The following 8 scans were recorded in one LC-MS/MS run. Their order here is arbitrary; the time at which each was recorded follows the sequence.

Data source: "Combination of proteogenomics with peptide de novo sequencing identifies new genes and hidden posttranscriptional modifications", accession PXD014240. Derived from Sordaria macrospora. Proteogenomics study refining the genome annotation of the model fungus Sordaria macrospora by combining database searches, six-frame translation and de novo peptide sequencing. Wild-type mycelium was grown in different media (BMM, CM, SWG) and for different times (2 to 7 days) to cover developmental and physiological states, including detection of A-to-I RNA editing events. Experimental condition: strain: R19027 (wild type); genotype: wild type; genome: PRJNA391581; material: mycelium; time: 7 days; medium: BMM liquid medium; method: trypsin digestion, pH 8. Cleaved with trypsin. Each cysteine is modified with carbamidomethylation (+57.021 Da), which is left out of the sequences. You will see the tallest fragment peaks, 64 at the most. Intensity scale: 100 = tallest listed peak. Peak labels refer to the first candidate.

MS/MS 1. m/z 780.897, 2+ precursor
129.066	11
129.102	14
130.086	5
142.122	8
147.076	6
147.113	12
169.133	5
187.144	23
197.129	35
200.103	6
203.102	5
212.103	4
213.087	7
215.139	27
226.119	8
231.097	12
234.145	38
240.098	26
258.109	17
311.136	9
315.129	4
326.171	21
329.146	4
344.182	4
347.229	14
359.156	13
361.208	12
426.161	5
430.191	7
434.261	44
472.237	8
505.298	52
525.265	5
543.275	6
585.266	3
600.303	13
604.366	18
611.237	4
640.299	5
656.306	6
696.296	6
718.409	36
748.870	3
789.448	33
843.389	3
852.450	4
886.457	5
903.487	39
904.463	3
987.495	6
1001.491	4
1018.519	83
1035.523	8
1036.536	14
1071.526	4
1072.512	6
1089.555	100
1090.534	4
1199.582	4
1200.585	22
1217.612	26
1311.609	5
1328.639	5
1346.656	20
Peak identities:
| m/z | ion |
|---|---|
| 147.113 | y_1 +K |
| 234.145 | y_2 +S |
| 347.229 | y_3 +L |
| 434.261 | y_4 +S |
| 505.298 | y_5 +A |
| 604.366 | y_6 +V |
| 718.409 | y_7 +N |
| 789.448 | y_8 +A |
| 903.487 | y_9 +N |
| 1018.519 | y_10 +D |
| 1089.555 | y_11 +A |
| 1217.612 | y_12 +Q |
| 1346.656 | y_13 +E |
| 215.139 | b_2 +LT |
| 344.182 | b_3 +E |
| 472.237 | b_4 +Q |
| 543.275 | b_5 +A |
| 843.389 | b_8 +DNA |
| 129.102 | y_1-H2O |
| 130.086 | y_1-NH3 |
| 886.457 | y_9-NH3 |
| 1001.491 | y_10-NH3 |
| 1200.585 | y_12-NH3 |
| 600.303 | y_12-H2O^2 |
| 1328.639 | y_13-H2O |
| 197.129 | b_2-H2O |
| 326.171 | b_3-H2O |
| 525.265 | b_5-H2O |
| 640.299 | b_6-H2O |
| 187.144 | a_2 |
| 200.103 | QA internal |
| 203.102 | TE-CO internal |
| 213.087 | TE-H2O internal |
| 231.097 | TE internal |
| 240.098 | EQ-H2O internal |
| 258.109 | EQ internal |
| 311.136 | EQA-H2O internal |
| 315.129 | QAD internal |
| 329.146 | EQA internal |
| 359.156 | TEQ internal |
| 430.191 | TEQA internal |
Proposed peptide: LTEQADNANVASLSK
P(correct): 99%
RT: 28.4 min

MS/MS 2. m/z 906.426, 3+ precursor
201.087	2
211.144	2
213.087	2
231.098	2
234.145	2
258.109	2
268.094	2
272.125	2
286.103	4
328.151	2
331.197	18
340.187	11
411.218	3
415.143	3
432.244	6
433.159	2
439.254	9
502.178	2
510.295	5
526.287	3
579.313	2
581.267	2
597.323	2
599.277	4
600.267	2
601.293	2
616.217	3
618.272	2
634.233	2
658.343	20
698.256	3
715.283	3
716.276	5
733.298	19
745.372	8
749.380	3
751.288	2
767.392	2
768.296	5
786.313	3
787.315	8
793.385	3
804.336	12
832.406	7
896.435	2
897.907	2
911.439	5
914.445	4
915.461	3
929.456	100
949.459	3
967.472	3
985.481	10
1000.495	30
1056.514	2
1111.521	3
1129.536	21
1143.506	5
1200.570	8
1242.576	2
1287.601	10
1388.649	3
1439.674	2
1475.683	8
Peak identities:
| m/z | ion |
|---|---|
| 234.145 | y_2 +SK |
| 331.197 | y_3 +P |
| 432.244 | y_4 +T |
| 658.343 | y_6 +PE |
| 745.372 | y_7 +S |
| 832.406 | y_8 +S |
| 929.456 | y_9 +P |
| 1000.495 | y_10 +A |
| 1129.536 | y_11 +E |
| 1200.570 | y_12 +A |
| 1287.601 | y_13 +S |
| 1388.649 | y_14 +T |
| 1475.683 | y_15 +S |
| 433.159 | b_4 |
| 634.233 | b_6 +SN |
| 733.298 | b_7 +V |
| 804.336 | b_8 +A |
| 1143.506 | b_11 +PIE |
| 1242.576 | b_12 +V |
| 911.439 | y_9-H2O |
| 1111.521 | y_11-H2O |
| 286.103 | b_3-H2O |
| 415.143 | b_4-H2O |
| 502.178 | b_5-H2O |
| 616.217 | b_6-H2O |
| 715.283 | b_7-H2O |
| 716.276 | b_7-NH3 |
| 787.315 | b_8-NH3 |
| 201.087 | AE internal |
| 211.144 | PI internal |
| 213.087 | TE-H2O internal |
| 231.098 | TE internal |
| 272.125 | AEA internal |
| 328.151 | PET internal |
| 340.187 | PIE internal |
| 439.254 | PIEV internal |
| 526.287 | PIEVS internal |
Proposed peptide: DSTESNVAPIEVSTSAEAPSSPETPSK
P(correct): 99%
RT: 53.0 min

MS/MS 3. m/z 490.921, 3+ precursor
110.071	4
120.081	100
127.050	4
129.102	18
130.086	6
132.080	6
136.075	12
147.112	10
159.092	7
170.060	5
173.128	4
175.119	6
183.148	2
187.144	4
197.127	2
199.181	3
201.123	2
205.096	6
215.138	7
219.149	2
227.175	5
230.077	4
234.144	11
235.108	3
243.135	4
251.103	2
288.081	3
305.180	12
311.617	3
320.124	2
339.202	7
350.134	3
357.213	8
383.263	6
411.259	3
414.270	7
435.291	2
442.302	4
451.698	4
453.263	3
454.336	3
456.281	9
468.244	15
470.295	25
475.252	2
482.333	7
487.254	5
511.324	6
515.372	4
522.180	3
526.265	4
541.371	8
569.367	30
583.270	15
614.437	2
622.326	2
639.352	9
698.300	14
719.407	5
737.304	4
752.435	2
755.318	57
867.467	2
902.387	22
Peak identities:
| m/z | ion |
|---|---|
| 147.112 | y_1 +K |
| 234.144 | y_2 +S |
| 305.180 | y_3 +A |
| 468.244 | y_4 +Y |
| 583.270 | y_5 +D |
| 698.300 | y_6 +D |
| 755.318 | y_7 +G |
| 902.387 | y_8 +F |
| 451.698 | y_8^2 |
| 357.213 | b_3 +DKL |
| 470.295 | b_4 +L |
| 569.367 | b_5 +V |
| 129.102 | y_1-H2O |
| 130.086 | y_1-NH3 |
| 737.304 | y_7-H2O |
| 339.202 | b_3-H2O |
| 442.302 | a_4 |
| 541.371 | a_5 |
| 199.181 | LL-CO internal |
| 205.096 | FG internal |
| 227.175 | LL internal |
| 235.108 | YA internal |
| 288.081 | GDD internal |
| 320.124 | FGD internal |
| 350.134 | DYA internal |
| 454.336 | KLLV internal |
| 120.081 | Imm-F |
| 136.075 | Imm-Y |
Proposed peptide: DKLLVFGDDYASK
P(correct): 99%
Apparently also in the isolation window: NDIITFMK, 2+, precursor 491.26. Ions: b_2 230.077, y_4 526.265, y_5 639.352, y_6 752.435, y_7 867.467
RT: 51.7 min

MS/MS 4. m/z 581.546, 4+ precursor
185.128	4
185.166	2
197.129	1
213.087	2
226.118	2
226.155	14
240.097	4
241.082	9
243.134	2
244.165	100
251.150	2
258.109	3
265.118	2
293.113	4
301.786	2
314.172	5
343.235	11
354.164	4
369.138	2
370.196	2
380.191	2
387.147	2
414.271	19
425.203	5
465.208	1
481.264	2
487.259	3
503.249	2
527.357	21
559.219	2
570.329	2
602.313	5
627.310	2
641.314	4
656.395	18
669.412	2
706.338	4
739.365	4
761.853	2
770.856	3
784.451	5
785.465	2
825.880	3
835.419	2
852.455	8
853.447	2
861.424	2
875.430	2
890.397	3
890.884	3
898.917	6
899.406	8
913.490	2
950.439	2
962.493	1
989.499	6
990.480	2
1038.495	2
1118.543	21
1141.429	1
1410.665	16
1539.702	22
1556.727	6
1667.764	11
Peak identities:
| m/z | ion |
|---|---|
| 244.165 | y_2 +PK |
| 343.235 | y_3 +V |
| 414.271 | y_4 +A |
| 527.357 | y_5 +L |
| 656.395 | y_6 +E |
| 784.451 | y_7 +Q |
| 913.490 | y_8 +E |
| 861.424 | y_14^2 |
| 503.249 | b_5 |
| 602.313 | b_6 +V |
| 739.365 | b_7 +H |
| 370.196 | b_7^2 |
| 852.455 | b_8 +L |
| 989.499 | b_9 +H |
| 1118.543 | b_10 +E |
| 641.314 | b_11^2 +Y |
| 1410.665 | b_12 +E |
| 1539.702 | b_13 +E |
| 1667.764 | b_14 +Q |
| 898.917 | b_15^2 +E |
| 226.155 | y_2-H2O |
| 226.118 | b_2-H2O |
| 835.419 | b_8-NH3 |
| 761.853 | b_13-NH3^2 |
| 825.880 | b_14-NH3^2 |
| 890.397 | b_15-NH3^2 |
| 185.128 | LA internal |
| 197.129 | VP internal |
| 240.097 | EQ-H2O internal |
| 243.134 | EL internal |
| 251.150 | HL internal |
| 258.109 | EQ internal |
| 265.118 | EY-CO internal |
| 293.113 | EY internal |
| 314.172 | ELA internal |
| 380.191 | LHE internal |
Proposed peptide: KDGTTVHLHEYEEQELAVPK
P(correct): 99%
RT: 32.1 min

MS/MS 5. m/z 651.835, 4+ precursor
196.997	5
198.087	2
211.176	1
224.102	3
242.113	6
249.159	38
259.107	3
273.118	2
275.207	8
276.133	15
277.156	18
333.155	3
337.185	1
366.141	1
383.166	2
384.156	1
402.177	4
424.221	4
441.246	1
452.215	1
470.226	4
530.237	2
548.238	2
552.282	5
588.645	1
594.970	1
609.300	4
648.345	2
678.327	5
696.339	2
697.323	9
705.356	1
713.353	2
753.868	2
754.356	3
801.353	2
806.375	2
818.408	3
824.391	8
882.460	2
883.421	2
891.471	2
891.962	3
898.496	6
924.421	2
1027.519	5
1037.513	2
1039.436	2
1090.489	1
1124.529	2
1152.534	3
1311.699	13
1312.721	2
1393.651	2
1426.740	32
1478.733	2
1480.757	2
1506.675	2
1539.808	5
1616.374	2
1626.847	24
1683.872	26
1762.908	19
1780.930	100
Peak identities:
| m/z | ion |
|---|---|
| 275.207 | y_2 +KK |
| 898.496 | y_8 |
| 1311.699 | y_11 +QER |
| 1426.740 | y_12 +D |
| 1539.808 | y_13 +I |
| 1626.847 | y_14 +S |
| 1683.872 | y_15 +G |
| 1780.930 | y_16 +P |
| 277.156 | b_2 +YI |
| 424.221 | b_3 +F |
| 552.282 | b_4 +Q |
| 609.300 | b_5 +G |
| 696.339 | b_6 +S |
| 824.391 | b_7 +Q |
| 441.246 | y_8-NH3^2 |
| 705.356 | y_12-NH3^2 |
| 1762.908 | y_16-H2O |
| 882.460 | y_16-NH3^2 |
| 678.327 | b_6-H2O |
| 806.375 | b_7-H2O |
| 249.159 | a_2 |
| 224.102 | PGS-H2O internal |
| 242.113 | PGS internal |
| 273.118 | QGS internal |
| 276.133 | FQ internal |
| 333.155 | FQG internal |
| 470.226 | PGSID internal |
Proposed peptide: YIFQGSQPGSIDQERPQGNNIKK
P(correct): 99%
RT: 30.9 min

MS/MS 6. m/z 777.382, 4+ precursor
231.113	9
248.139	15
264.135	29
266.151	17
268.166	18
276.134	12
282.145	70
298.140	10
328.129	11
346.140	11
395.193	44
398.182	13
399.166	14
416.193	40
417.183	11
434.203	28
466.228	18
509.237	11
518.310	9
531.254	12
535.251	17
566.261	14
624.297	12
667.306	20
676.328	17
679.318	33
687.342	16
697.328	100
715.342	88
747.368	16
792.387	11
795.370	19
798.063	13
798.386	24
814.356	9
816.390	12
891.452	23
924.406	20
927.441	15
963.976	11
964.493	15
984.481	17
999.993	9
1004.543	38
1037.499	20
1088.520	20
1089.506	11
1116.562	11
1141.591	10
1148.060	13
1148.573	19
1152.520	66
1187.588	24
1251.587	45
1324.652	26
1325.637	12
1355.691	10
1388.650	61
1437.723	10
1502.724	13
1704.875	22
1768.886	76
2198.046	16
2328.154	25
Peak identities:
| m/z | ion |
|---|---|
| 509.237 | y_5 |
| 566.261 | y_6 +G |
| 667.306 | y_7 +T |
| 795.370 | y_8 +Q |
| 398.182 | y_8^2 |
| 924.406 | y_9 +E |
| 1037.499 | y_10 +I |
| 1152.520 | y_11 +D |
| 1251.587 | y_12 +V |
| 1388.650 | y_13 +H |
| 1768.886 | y_17 |
| 963.976 | y_19^2 +SA |
| 2198.046 | y_22 +AEA |
| 1148.060 | y_23^2 +P |
| 798.063 | y_24^3 +P |
| 276.134 | b_2 +QF |
| 434.203 | b_4 +SA |
| 531.254 | b_5 +P |
| 715.342 | b_7 +PS |
| 1088.520 | y_11-CH4SO |
| 1324.652 | y_13-CH4SO |
| 1437.723 | y_14-CH4SO |
| 792.387 | y_15-NH3^2 |
| 1187.588 | y_24-H2O^2 |
| 346.140 | b_3-NH3 |
| 416.193 | b_4-H2O |
| 417.183 | b_4-NH3 |
| 697.328 | b_7-H2O |
| 248.139 | a_2 |
| 687.342 | a_7 |
| 264.135 | PPS-H2O internal |
| 266.151 | APP internal |
| 268.166 | PAV internal |
| 282.145 | PPS internal |
| 298.140 | PAE internal |
| 395.193 | PPAE internal |
| 466.228 | PPAEA internal |
| 518.310 | PAVIH internal |
Proposed peptide: QFSAPPSPPAEASAPAVIHVDIEQTGTGGM(ox)K
P(correct): 99%
RT: 62.3 min

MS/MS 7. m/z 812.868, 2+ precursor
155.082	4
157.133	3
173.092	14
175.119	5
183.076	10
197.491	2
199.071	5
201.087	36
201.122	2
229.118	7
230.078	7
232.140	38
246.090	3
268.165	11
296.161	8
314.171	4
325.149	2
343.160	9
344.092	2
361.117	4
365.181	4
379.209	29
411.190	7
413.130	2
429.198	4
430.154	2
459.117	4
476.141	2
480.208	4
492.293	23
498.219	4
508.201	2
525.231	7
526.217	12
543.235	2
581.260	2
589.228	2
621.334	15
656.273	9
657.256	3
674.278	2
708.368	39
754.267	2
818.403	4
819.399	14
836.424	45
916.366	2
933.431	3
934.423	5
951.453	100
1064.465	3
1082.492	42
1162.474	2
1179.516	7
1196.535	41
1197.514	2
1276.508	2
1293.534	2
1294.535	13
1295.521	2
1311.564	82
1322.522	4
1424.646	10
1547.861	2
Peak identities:
| m/z | ion |
|---|---|
| 175.119 | y_1 +R |
| 232.140 | y_2 +G |
| 379.209 | y_3 +F |
| 492.293 | y_4 +L |
| 621.334 | y_5 +E |
| 708.368 | y_6 +S |
| 836.424 | y_7 +Q |
| 951.453 | y_8 +D |
| 1082.492 | y_9 +M |
| 1196.535 | y_10 +N |
| 1311.564 | y_11 +D |
| 1424.646 | y_12 +I |
| 201.087 | b_2 +EA |
| 314.171 | b_3 +I |
| 429.198 | b_4 +D |
| 543.235 | b_5 +N |
| 674.278 | b_6 +M |
| 819.399 | y_7-NH3 |
| 934.423 | y_8-NH3 |
| 1179.516 | y_10-NH3 |
| 1294.535 | y_11-NH3 |
| 183.076 | b_2-H2O |
| 296.161 | b_3-H2O |
| 411.190 | b_4-H2O |
| 525.231 | b_5-H2O |
| 526.217 | b_5-NH3 |
| 657.256 | b_6-NH3 |
| 173.092 | a_2 |
| 201.122 | ID-CO internal |
| 229.118 | ID internal |
| 230.078 | DN internal |
| 246.090 | NM internal |
| 343.160 | IDN internal |
| 361.117 | DNM internal |
| 476.141 | DNMD internal |
Proposed peptide: EAIDNMDQSELFGR
P(correct): 99%
RT: 54.9 min

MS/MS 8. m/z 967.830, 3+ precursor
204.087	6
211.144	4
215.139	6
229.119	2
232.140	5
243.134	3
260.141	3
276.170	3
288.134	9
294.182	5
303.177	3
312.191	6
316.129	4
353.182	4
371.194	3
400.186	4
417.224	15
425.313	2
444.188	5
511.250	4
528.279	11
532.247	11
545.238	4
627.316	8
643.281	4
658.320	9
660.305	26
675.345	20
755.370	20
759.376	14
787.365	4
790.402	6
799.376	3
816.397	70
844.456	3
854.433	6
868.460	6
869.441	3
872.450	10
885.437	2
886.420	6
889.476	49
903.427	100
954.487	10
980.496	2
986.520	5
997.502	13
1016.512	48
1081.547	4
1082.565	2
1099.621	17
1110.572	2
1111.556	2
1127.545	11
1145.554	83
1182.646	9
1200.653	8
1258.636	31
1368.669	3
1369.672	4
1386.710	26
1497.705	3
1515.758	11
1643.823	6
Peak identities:
| m/z | ion |
|---|---|
| 232.140 | y_2 +GR |
| 303.177 | y_3 +A |
| 417.224 | y_4 +N |
| 532.247 | y_5 +D |
| 660.305 | y_6 +Q |
| 759.376 | y_7 +V |
| 816.397 | y_8 +G |
| 903.427 | y_9 +S |
| 1016.512 | y_10 +I |
| 1145.554 | y_11 +E |
| 1258.636 | y_12 +I |
| 1386.710 | y_13 +Q |
| 215.139 | b_2 +TI |
| 790.402 | b_7 |
| 889.476 | b_8 +V |
| 986.520 | b_9 +P |
| 1099.621 | b_10 +I |
| 1200.653 | b_11 +T |
| 1643.823 | b_14 +WEQ |
| 400.186 | y_4-NH3 |
| 643.281 | y_6-NH3 |
| 799.376 | y_8-NH3 |
| 1127.545 | y_11-H2O |
| 1368.669 | y_13-H2O |
| 1369.672 | y_13-NH3 |
| 1497.705 | y_14-H2O |
| 872.450 | b_8-NH3 |
| 1182.646 | b_11-H2O |
| 211.144 | PI internal |
| 243.134 | IE internal |
| 260.141 | TW-CO internal |
| 276.170 | FK internal |
| 288.134 | TW internal |
| 294.182 | PIT-H2O internal |
| 312.191 | PIT internal |
| 316.129 | WE internal |
| 353.182 | EQI-H2O internal |
| 371.194 | EQI internal |
| 444.188 | WEQ internal |
| 545.238 | TWEQ internal |
| 627.316 | PITWE internal |
| 755.370 | PITWEQ internal |
Proposed peptide: TIFKADNVPITWEQIEISGVQDNAGR
P(correct): 99%
RT: 77.3 min